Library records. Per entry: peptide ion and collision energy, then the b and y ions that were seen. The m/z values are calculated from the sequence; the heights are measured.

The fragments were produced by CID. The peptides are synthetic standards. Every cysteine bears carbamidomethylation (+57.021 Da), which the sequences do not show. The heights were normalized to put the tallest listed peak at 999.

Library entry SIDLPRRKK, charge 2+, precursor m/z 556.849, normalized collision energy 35
399.277 [999] (y(6) 2+)
483.796 [874] (b(8) 2+)
429.234 [146] (b(4))
419.748 [49] (b(7) 2+)
513.333 [48] (y(8) 2+)
526.287 [46] (b(5))
316.150 [42] (b(3))
966.584 [38] (b(8))
456.791 [32] (y(7) 2+)
684.463 [32] (y(5))
838.489 [28] (b(7))
201.123 [28] (b(2))
431.309 [23] (y(3))
342.735 [21] (y(5) 2+)
275.208 [20] (y(2))
682.388 [20] (b(6))
912.574 [14] (y(7))
294.209 [8] (y(4) 2+)
797.547 [8] (y(6))
587.410 [5] (y(4))
1025.658 [1] (y(8))

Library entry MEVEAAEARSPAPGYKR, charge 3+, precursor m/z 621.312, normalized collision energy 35
801.423 [999] (y(15) 2+)
751.889 [515] (y(14) 2+)
651.849 [224] (y(12) 2+)
865.945 [221] (y(16) 2+)
687.368 [184] (y(13) 2+)
551.809 [142] (y(10) 2+)
261.090 [128] (b(2))
516.291 [53] (y(9) 2+)
360.159 [46] (b(3))
310.679 [40] (y(5) 2+)
788.441 [30] (y(7))
489.201 [26] (b(4))
875.473 [24] (y(8))
560.238 [20] (b(5))
586.274 [20] (b(11) 2+)
262.153 [17] (y(4) 2+)
523.299 [16] (y(4))
494.232 [15] (b(9) 2+)
537.748 [15] (b(10) 2+)
760.318 [14] (b(7))
831.355 [13] (b(8))
1242.578 [13] (b(12))
394.724 [12] (y(7) 2+)
780.362 [11] (b(15) 2+)
1074.488 [9] (b(10))
438.240 [9] (y(8) 2+)
691.389 [9] (y(6))
631.276 [7] (b(6))
987.456 [6] (b(9))
844.409 [6] (b(16) 2+)
466.277 [4] (y(3))
670.319 [4] (b(13) 2+)
175.119 [3] (y(1))
346.198 [3] (y(6) 2+)
303.214 [2] (y(2))
698.830 [2] (b(14) 2+)
616.331 [1] (y(11) 2+)
1031.574 [1] (y(9))
621.793 [1] (b(12) 2+)
1559.716 [1] (b(15))
620.352 [1] (y(5))
1171.541 [1] (b(11))

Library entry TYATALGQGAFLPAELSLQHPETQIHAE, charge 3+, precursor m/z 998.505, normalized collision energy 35
1187.095 [999] (y(22) 2+)
1094.555 [599] (y(20) 2+)
1243.637 [433] (y(23) 2+)
1030.526 [283] (y(18) 2+)
956.992 [228] (y(17) 2+)
1066.045 [171] (y(19) 2+)
1158.585 [152] (y(21) 2+)
900.450 [147] (y(16) 2+)
1279.156 [139] (y(24) 2+)
1329.680 [66] (y(25) 2+)
924.442 [60] (y(8))
806.404 [40] (b(8))
621.324 [39] (b(6))
934.463 [32] (b(10))
1194.615 [32] (b(12))
1061.501 [30] (y(9))
1189.560 [28] (y(10))
863.426 [27] (b(9))
508.240 [25] (b(5))
1081.531 [24] (b(11))
1799.892 [16] (y(16))
678.346 [16] (b(7))
356.156 [15] (y(3))
827.389 [12] (y(7))
698.347 [11] (y(6))
695.341 [11] (y(12) 2+)
1389.676 [10] (y(12))
336.155 [9] (b(3))
751.884 [9] (y(13) 2+)
597.299 [7] (y(5))
437.203 [7] (b(4))
469.241 [7] (y(4))
1502.760 [6] (y(13))
1035.536 [6] (b(20) 2+)
651.826 [5] (y(11) 2+)
816.405 [5] (y(14) 2+)
462.725 [4] (y(8) 2+)
1319.679 [4] (b(25) 2+)
531.254 [4] (y(9) 2+)
1302.644 [3] (y(11))
1263.137 [3] (b(24) 2+)
1631.802 [3] (y(14))
595.283 [3] (y(10) 2+)
414.198 [2] (y(7) 2+)
1912.976 [2] (y(17))
1423.727 [1] (b(27) 2+)
1491.748 [1] (b(15))
1362.705 [1] (b(14))
1148.584 [1] (b(22) 2+)
1702.839 [1] (y(15))
1604.832 [1] (b(16))
1446.730 [1] (y(27) 2+)
299.153 [1] (y(5) 2+)

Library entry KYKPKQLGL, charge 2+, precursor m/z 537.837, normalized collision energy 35
655.414 [999] (y(6))
946.572 [456] (y(8))
783.509 [414] (y(7))
443.779 [398] (b(7) 2+)
292.166 [314] (b(2))
420.261 [271] (b(3))
472.290 [193] (b(8) 2+)
473.790 [158] (y(8) 2+)
773.467 [113] (b(6))
645.408 [100] (b(5))
430.266 [67] (y(4))
392.258 [55] (y(7) 2+)
302.207 [46] (y(3))
558.361 [39] (y(5))
886.551 [30] (b(7))
517.313 [29] (b(4))
189.123 [28] (y(2))
387.237 [17] (b(6) 2+)
323.208 [8] (b(5) 2+)
328.211 [6] (y(6) 2+)
943.572 [3] (b(8))
259.160 [1] (b(4) 2+)

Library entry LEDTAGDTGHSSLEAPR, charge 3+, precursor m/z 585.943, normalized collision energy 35
757.348 [999] (y(15) 2+)
613.792 [156] (y(12) 2+)
821.869 [123] (y(16) 2+)
243.134 [99] (b(2))
649.310 [81] (y(13) 2+)
699.834 [77] (y(14) 2+)
527.767 [54] (y(10) 2+)
530.246 [49] (b(5))
759.400 [32] (y(7))
358.161 [32] (b(3))
459.209 [25] (b(4))
343.209 [25] (y(3))
472.251 [19] (y(4))
499.215 [17] (b(10) 2+)
702.294 [15] (b(7))
542.731 [12] (b(11) 2+)
477.244 [10] (y(9) 2+)
672.367 [9] (y(6))
707.310 [8] (b(14) 2+)
448.733 [7] (y(8) 2+)
272.172 [5] (y(2))
642.789 [5] (b(13) 2+)
1171.486 [5] (b(12))
1054.528 [5] (y(10))
803.342 [5] (b(8))
953.480 [3] (y(9))
742.829 [3] (b(15) 2+)
896.458 [3] (y(8))
175.119 [2] (y(1))
791.355 [1] (b(16) 2+)
860.363 [1] (b(9))
997.422 [1] (b(10))
380.203 [1] (y(7) 2+)
293.171 [1] (y(5) 2+)
1226.576 [1] (y(12))
1084.454 [1] (b(11))
1169.555 [1] (y(11))
236.629 [1] (y(4) 2+)
1297.613 [1] (y(13))
1284.570 [1] (b(13))
586.247 [1] (b(12) 2+)
1413.613 [1] (b(14))
1398.661 [1] (y(14))
587.267 [1] (b(6))